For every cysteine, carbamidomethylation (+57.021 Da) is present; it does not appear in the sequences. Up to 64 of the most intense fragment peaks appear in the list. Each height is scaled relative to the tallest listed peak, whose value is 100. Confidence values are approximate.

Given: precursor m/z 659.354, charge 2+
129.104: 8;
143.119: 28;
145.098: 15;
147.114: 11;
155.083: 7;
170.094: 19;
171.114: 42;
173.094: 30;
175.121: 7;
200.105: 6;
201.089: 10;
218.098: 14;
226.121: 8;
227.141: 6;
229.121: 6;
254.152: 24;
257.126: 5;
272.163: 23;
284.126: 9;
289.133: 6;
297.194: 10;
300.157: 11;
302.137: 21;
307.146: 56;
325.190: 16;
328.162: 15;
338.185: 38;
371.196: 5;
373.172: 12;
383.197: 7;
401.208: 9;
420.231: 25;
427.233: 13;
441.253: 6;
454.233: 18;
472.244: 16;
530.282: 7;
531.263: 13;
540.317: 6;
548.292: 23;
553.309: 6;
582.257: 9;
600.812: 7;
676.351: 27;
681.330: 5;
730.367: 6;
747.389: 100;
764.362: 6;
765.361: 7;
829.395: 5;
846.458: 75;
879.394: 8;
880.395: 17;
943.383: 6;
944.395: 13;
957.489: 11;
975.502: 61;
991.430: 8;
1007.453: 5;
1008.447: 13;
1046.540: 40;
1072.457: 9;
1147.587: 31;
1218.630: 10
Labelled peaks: 747.389 (y6+), 846.458 (y7+), 975.502 (y8+), 307.146 (y2+), 171.114 (b2+), 1046.540 (y9+), 1147.587 (y10+), 173.094 (internal-AT), 143.119 (a2+), 676.351 (y5+), 420.231 (y3+), 254.152 (b3-H2O+), 272.163 (b3+), 548.292 (y4+), 302.137 (internal-TAE), 454.233 (b5-H2O+), 472.244 (b5+), 325.190 (b4-H2O+), 328.162 (internal-AQQ), 145.098 (internal-AT-CO), 531.263 (y4-NH3+), 427.233 (internal-VAQQ), 300.157 (internal-AEV), 957.489 (y8-H2O+), 147.114 (y1+), 201.089 (internal-AE), 1218.630 (y11+), 401.208 (internal-TAEV), 284.126 (internal-TAE-H2O), 129.104 (y1-H2O+), 600.812 (y11-H2O++), 155.083 (internal-AT-H2O), 530.282 (y4-H2O+), 289.133 (y2-H2O+), 229.121 (internal-EV), 730.367 (y6-NH3+), 441.253 (internal-AQQI), 553.309 (b6-H2O+), 200.105 (internal-AQ), 371.196 (internal-AEVA), 257.126 (internal-QQ)
Top hit: VATAEVAQQICK
Est. probability: 99%
Other possibilities: nothing close
Modified residues: only the fixed ones | Elemental formula: C55H96N16O19S | Intensity explained: 78% | Bond coverage: 11 of 11 | Precursor neutral mass: 1316.693 Da | Residues the ladder does not order: none

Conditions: Protease: trypsin. Spectra were acquired by HCD fragmentation; the instrument was Orbitrap Fusion Lumos.